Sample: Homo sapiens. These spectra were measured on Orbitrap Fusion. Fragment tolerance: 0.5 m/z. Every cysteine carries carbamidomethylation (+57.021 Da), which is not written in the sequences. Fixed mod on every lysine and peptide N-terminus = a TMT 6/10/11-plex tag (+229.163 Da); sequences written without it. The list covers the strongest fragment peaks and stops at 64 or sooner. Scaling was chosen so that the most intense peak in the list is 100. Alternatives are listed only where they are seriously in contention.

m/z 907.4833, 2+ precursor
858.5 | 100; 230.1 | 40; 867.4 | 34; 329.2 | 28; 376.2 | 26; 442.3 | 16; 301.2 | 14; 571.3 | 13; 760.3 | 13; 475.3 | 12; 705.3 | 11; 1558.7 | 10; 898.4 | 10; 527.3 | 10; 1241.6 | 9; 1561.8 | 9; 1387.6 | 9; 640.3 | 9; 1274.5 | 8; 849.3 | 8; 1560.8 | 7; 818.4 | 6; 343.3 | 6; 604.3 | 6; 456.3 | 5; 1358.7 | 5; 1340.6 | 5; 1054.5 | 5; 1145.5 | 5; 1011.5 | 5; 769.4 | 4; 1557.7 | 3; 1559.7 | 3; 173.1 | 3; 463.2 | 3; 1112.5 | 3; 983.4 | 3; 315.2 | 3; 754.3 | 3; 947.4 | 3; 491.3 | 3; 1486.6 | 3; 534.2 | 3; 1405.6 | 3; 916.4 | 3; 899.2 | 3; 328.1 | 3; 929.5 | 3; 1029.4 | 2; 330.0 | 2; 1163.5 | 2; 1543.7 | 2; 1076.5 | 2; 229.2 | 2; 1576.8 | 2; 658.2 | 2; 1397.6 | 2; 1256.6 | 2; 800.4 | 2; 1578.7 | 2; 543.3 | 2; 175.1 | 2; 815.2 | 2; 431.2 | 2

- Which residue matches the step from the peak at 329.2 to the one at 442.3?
  The two peaks differ by 113.1; this matches leucine or isoleucine (L/I), residue mass 113.1.

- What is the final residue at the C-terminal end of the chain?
  The residue is lysine (K).

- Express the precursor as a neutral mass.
  The m/z less the proton mass (1.00728), all multiplied by 2, is 1812.952 Da.

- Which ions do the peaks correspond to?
  m/z 858.5: prec-H3PO4++
m/z 867.4: b5
m/z 329.2: b1
m/z 376.2: y1
m/z 442.3: b2
m/z 301.2: a1
m/z 571.3: b3
m/z 475.3: y2
m/z 705.3: y4
m/z 1241.6: b9-H3PO4
m/z 1387.6: y10-H3PO4
m/z 640.3: b4-H3PO4
m/z 1274.5: y9-H3PO4
m/z 849.3: b5-H2O
m/z 818.4: y5
m/z 604.3: y3
m/z 1340.6: b10-H3PO4
m/z 1145.5: y8-H3PO4
m/z 1011.5: b7-H3PO4
m/z 769.4: b5-H3PO4
m/z 1112.5: b8-H3PO4
m/z 947.4: y6
m/z 929.5: y6-H2O
m/z 1076.5: y7
m/z 800.4: y5-H2O
m/z 543.3: a3

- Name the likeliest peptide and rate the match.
    VIES[Phospho]EEITEVK: 0.99